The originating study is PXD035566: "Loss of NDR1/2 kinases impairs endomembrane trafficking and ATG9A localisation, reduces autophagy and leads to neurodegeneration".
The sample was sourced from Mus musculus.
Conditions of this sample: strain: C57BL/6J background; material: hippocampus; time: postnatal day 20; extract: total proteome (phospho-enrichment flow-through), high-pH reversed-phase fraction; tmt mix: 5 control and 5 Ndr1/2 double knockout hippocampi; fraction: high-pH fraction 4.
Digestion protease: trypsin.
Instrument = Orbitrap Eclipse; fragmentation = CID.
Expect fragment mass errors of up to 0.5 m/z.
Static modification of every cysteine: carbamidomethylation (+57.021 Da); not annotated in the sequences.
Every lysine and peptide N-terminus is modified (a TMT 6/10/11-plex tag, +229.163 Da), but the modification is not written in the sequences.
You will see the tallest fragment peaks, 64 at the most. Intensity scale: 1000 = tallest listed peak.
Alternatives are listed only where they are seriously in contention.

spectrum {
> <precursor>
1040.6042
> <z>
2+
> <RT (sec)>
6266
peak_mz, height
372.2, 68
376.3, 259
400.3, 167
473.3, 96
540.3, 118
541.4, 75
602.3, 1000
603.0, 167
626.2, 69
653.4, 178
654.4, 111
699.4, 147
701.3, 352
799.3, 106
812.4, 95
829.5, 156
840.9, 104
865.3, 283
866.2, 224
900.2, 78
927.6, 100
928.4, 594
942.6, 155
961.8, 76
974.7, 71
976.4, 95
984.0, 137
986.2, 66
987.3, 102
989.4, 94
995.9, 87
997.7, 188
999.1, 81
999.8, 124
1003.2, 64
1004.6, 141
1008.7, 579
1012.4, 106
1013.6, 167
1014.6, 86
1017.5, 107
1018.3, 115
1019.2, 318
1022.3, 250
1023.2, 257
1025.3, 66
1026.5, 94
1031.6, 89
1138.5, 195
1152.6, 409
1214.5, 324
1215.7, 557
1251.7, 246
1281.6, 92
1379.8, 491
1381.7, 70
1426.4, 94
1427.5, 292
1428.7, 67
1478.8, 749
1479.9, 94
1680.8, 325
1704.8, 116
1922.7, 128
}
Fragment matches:
376.3,y1
602.3,y3
701.3,y4
829.5,y5
942.6,y6
1152.6,y8
1281.6,y9
1680.8,y13
840.9,y13(2+)
400.3,b2
799.3,b6
928.4,b7
1138.5,b9
1251.7,b10
1379.8,b11
1478.8,b12
1704.8,b14
812.4,y5-NH3
653.4,b5-H2O
372.2,a2
1031.6,parent-H2O(2+)
1479.9,b12 iso1
Candidate sequences:
1. GLPSSQEPLLQVPEK, 99%
Modified residues: only the fixed ones
Molecular formula: C88[13C]8H160N20[15N]2O28
Theoretical neutral mass: 2079.1982 Da
Protein match: Transforming acidic coiled-coil-containing protein 2 (Tacc2, Q9JJG0)
Taxon: Mus musculus
Order not shown by the fragments: G1-L2, P3-Q6, P8-L9, P13-E14